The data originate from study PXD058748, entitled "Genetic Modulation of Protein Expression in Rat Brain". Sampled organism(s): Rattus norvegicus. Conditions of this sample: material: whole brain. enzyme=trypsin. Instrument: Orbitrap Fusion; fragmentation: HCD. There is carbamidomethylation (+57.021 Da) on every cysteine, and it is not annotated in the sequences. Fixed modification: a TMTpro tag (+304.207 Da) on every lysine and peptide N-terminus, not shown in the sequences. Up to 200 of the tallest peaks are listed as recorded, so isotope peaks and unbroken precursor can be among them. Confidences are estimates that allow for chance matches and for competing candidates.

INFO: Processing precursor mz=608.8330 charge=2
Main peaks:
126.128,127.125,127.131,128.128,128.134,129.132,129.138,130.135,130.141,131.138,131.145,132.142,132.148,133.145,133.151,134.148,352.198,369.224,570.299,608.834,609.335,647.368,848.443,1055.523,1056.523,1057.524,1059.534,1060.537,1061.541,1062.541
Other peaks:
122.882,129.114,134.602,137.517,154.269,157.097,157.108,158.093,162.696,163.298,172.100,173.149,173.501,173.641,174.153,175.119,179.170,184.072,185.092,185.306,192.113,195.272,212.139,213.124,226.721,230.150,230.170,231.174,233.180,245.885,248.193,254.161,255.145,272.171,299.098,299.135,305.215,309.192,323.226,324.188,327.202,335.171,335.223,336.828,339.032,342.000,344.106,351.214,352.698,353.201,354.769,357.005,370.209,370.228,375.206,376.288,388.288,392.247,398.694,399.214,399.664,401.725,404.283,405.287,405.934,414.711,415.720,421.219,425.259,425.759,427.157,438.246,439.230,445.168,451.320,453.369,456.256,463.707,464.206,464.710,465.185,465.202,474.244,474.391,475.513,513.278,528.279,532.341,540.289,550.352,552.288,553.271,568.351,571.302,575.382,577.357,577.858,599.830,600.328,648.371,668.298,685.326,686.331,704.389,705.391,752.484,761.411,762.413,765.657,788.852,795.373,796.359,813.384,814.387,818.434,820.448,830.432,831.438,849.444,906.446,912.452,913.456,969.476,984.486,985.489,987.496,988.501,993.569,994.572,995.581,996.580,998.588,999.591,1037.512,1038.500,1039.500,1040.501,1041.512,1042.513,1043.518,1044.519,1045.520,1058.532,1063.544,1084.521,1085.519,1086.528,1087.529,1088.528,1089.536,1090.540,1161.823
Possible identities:
#1 VQDGGSPPR - confident
Molecular formula: C45[13C]7H86N14[15N]2O17
Monoisotopic mass: 1215.6532 Da
Precursor mass error: -1.5 ppm
Intensity explained: 69%
Cleavages seen: 8 of 8
Observed mass: 1215.651 Da
Stretches of unproven order: none
Assigned peaks: reporter ion (126.128) | reporter ion (127.125) | reporter ion (127.131) | reporter ion (128.128) | reporter ion (128.134) | immonium R (129.114) | reporter ion (129.132) | reporter ion (129.138) | reporter ion (130.135) | reporter ion (130.141) | reporter ion (131.138) | reporter ion (131.145) | reporter ion (132.142) | reporter ion (132.148) | reporter ion (133.145) | reporter ion (133.151) | reporter ion (134.148) | internal SP-CO (157.097) | y1-H2O (157.108) | y1-NH3 (158.093) | y1 (175.119) | internal SP (185.092) | y2-H2O (254.161) | y2-NH3 (255.145) | y2 (272.171) | internal GGSP (299.135) | whole tag (305.215) | y3-H2O (351.214) | y3-NH3 (352.198) | y3-NH3 isotope (353.201) | y3 (369.224) | y3 isotope (370.228) | a1 (376.288) | b1 (404.283) | b1 isotope (405.287) | y4-H2O (438.246) | y4-NH3 (439.230) | y4 (456.256) | y5 (513.278) | b2 (532.341) | y6-H2O (552.288) | y6-NH3 (553.271) | y6 (570.299) | y6 isotope (571.302) | p-H2O²⁺ (599.830) | p-H2O²⁺ isotope (600.328) | p²⁺ (608.834) | p²⁺ isotope (609.335) | b3 (647.368) | b3 isotope (648.371) | y7-NH3 (668.298) | y7 (685.326) | y7 isotope (686.331) | b4 (704.389) | b4 isotope (705.391) | b5 (761.411) | b5 isotope (762.413) | y8-H2O (795.373) | y8-NH3 (796.359) | y8 (813.384) | y8 isotope (814.387) | a6 (820.448) | b6-H2O (830.432) | b6-H2O isotope (831.438) | b6 (848.443) | b6 isotope (849.444)